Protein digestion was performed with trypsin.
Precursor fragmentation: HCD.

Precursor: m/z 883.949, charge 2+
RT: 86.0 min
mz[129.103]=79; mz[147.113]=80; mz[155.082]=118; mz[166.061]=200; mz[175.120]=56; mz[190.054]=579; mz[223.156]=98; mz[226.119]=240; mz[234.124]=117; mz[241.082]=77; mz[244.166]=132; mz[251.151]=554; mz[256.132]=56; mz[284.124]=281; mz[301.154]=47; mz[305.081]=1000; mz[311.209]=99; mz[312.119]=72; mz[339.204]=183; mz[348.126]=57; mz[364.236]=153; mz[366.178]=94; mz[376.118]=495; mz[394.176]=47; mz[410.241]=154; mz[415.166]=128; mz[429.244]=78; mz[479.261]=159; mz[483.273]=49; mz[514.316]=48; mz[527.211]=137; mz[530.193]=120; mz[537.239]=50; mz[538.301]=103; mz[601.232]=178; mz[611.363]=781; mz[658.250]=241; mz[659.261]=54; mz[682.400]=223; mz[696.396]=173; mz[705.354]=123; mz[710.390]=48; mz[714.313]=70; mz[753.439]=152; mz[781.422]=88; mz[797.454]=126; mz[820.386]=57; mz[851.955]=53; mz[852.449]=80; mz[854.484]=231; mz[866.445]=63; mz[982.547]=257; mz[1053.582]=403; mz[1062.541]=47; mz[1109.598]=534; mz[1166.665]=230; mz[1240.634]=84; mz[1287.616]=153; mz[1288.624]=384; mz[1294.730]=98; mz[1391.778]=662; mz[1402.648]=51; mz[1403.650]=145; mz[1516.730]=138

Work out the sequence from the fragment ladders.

The precursor is at m/z 883.949, its charge is 2+, and its neutral mass is 1765.883 Da.

The y series is read from the C-terminus and starts from water plus a proton (19.018):
y1 147.113: +128.095 = K
y ion 514.316: +367.203 = a stretch that the mass alone does not identify
y ion 611.363: +97.047 = P
y ion 682.400: +71.037 = A
y ion 753.439: +71.039 = A
y ion 854.484: +101.045 = T
y ion 982.547: +128.063 = Q
y ion 1053.582: +71.035 = A
y ion 1166.665: +113.083 = L/I
y ion 1294.730: +128.065 = a gap (could be Q, or A + G, in either order)
y ion 1391.778: +97.048 = P
From the last y ion up to MH+: 375.11 = a stretch that the mass alone does not identify

In the b series, reading runs from the N-terminus and begins at a proton (1.007):
b1 190.054: +189.047 = M(+15.99) with the terminal +42.01
b2 305.081: +115.027 = D
b3 376.118: +71.037 = A
b5 530.193: +154.075 = a gap (could be G + P, in either order)
b6 601.232: +71.039 = A
b7 714.313: +113.081 = L/I

Joining the ladders at b 530.193 and y 1294.730: 57.03 = G

Result: (ac)-M(ox)DAPGALAQTAAP<gap 367.203>K, incomplete where a mass is shown. L = Leu or Ile.

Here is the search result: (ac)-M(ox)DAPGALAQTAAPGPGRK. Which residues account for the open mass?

GPGR weighs 367.197, for the gap of 367.203.
The whole peptide comes to 1765.878 Da, against 1765.883 measured.

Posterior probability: 99%
Labelled peaks: [(129.103, "y1-18"), (147.113, "y1"), (155.082, "int. PG"), (190.054, "b1"), (226.119, "int. APG"), (241.082, "b2-64"), (284.124, "int. DAP"), (301.154, "int. AQT"), (305.081, "b2"), (312.119, "b3-64"), (339.204, "int. PGAL"), (348.126, "a3"), (376.118, "b3"), (410.241, "int. PGALA"), (514.316, "y5"), (530.193, "b5"), (538.301, "int. PGALAQ"), (601.232, "b6"), (611.363, "y6"), (682.400, "y7"), (696.396, "y15^2"), (714.313, "b7"), (753.439, "y8"), (854.484, "y9"), (982.547, "y10"), (1053.582, "y11"), (1166.665, "y12"), (1294.730, "y14"), (1391.778, "y15")]